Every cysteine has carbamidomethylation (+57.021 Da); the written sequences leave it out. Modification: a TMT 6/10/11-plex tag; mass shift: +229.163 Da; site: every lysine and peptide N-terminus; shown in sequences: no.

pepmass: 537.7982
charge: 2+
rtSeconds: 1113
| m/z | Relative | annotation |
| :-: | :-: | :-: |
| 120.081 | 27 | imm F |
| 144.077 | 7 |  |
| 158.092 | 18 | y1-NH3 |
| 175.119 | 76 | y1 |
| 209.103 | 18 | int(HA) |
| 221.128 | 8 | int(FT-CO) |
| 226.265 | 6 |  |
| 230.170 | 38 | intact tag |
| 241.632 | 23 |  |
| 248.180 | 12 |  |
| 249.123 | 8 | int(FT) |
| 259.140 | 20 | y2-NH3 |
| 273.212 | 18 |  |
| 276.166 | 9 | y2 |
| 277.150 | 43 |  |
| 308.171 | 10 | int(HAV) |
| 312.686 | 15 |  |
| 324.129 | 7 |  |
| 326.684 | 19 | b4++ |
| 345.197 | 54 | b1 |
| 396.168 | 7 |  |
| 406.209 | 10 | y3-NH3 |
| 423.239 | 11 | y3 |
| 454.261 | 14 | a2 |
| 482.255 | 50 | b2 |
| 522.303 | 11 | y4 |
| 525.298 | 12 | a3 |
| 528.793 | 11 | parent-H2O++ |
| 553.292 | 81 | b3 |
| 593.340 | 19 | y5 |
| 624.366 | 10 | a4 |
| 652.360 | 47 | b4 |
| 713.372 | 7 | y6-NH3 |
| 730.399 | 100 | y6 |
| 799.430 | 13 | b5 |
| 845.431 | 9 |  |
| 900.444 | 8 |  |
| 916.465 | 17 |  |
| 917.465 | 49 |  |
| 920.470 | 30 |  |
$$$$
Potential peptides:
- DHAVFTR (0.99)
Mods: only the fixed ones; Chemical formula: C45[13C]4H76N13[15N]O13; Calculated mass: 1073.5821 Da; Matched intensity: 73%; Cleavages seen: 6 of 6; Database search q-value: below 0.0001; Source protein: DnaJ homolog subfamily A member 1 (DNAJA1, P31689)

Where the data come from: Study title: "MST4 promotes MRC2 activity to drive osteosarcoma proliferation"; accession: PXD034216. Species sampled: Homo sapiens. The sample: strain: SaOS-2; material: osteosarcoma cells; tmt mix: MST4 overexpression and empty vector control, three replicates each. Enzyme used for proteolysis: trypsin. MS2 spectra: HCD, acquired on Orbitrap Fusion.